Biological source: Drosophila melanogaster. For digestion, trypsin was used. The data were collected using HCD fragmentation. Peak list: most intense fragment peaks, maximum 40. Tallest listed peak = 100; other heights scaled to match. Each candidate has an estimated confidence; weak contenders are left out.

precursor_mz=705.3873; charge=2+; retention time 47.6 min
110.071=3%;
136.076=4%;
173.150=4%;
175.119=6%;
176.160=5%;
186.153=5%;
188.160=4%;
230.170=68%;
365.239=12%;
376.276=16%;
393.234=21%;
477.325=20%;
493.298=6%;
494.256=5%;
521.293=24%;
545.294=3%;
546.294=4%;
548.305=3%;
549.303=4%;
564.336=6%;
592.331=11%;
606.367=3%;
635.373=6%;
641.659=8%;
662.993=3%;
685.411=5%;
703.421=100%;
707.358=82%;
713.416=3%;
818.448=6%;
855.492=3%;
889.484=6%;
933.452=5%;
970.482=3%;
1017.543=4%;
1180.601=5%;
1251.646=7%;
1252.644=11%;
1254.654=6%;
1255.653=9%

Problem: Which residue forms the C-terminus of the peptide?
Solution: That is lysine (K).

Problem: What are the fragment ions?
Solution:
  376.28 y1 +K[+229.1629]
  477.33 y2 +T
  606.37 y3 +E
  703.42 y4 +P
  818.45 y5 +D
  889.48 y6 +A
  1017.54 y7 +Q
  393.23 b1 +[+229.1629]-Y
  521.29 b2 +Q
  592.33 b3 +A
  707.36 b4 +D
  933.45 b6 +PE
  685.41 y4-H2O
  365.24 a1
  493.30 a2
  564.34 a3
  136.08 immonium Y
  230.17 intact tag

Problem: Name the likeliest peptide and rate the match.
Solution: [+229.1629]-YQADPETK[+229.1629], 99%

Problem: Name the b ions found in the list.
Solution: b1, b2, b3, b4 and b6.

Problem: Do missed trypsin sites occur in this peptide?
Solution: Zero.

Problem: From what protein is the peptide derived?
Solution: ATP-citrate synthase (Q6AWP8), residues 716 to 723; number of other genes with the same peptide: 1.

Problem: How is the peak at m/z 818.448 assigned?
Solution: It is y5 at m/z 818.448: the last 5 residues (DPETK), charge 1+.